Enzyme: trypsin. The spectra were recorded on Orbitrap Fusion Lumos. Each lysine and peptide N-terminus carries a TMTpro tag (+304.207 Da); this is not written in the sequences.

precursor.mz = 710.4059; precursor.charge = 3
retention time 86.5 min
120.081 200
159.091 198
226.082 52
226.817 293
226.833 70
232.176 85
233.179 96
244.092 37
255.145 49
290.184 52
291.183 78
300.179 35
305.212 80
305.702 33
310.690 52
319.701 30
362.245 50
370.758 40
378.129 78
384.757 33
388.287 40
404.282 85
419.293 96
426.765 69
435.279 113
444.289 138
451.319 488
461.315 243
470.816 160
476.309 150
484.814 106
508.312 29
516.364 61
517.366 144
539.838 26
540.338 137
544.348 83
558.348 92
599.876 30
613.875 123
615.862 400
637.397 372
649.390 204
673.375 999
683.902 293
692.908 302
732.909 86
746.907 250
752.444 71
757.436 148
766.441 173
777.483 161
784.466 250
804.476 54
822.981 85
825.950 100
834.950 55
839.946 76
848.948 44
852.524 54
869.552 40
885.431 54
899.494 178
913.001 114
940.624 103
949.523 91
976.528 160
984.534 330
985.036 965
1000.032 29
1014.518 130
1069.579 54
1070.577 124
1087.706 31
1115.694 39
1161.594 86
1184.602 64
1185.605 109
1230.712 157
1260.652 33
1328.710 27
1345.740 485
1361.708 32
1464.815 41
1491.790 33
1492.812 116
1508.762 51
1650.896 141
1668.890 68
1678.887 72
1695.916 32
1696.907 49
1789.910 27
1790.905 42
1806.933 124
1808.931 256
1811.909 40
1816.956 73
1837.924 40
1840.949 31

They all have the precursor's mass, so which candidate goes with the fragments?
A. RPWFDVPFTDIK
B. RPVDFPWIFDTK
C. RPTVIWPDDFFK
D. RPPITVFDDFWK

RPPITVFDDFWK, listed as D. Number of matched b and y ions: 6 for A, 6 for B, 6 for C and 25 for D.

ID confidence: firm
Assignments:
* 451.319 = y1 +K
* 637.397 = y2 +W
* 784.466 = y3 +F
* 899.494 = y4 +D
* 1014.518 = y5 +D
* 1161.594 = y6 +F
* 1260.652 = y7 +V
* 1361.708 = y8 +T
* 1668.890 = y11 +PPI
* 834.950 = y11^2+
* 461.315 = b1 +R
* 384.757 = b4^2+ +PPI
* 869.552 = b5 +T
* 435.279 = b5^2+
* 484.814 = b6^2+ +V
* 1115.694 = b7 +F
* 558.348 = b7^2+
* 1230.712 = b8 +D
* 615.862 = b8^2+
* 1345.740 = b9 +D
* 673.375 = b9^2+
* 1492.812 = b10 +F
* 746.907 = b10^2+
* 1678.887 = b11 +W
* 839.946 = b11^2+
* 310.690 = y2-NH3^2+
* 1650.896 = y11-H2O
* 825.950 = y11-H2O^2+
* 319.701 = b3-NH3^2+
* 852.524 = b5-NH3
* 426.765 = b5-NH3^2+
* 1328.710 = b9-NH3
* 1464.815 = a10
* 378.129 = int. FDD
* 508.312 = int. PPITV
* 120.081 = F immonium
* 159.091 = W immonium
* 305.212 = tag ion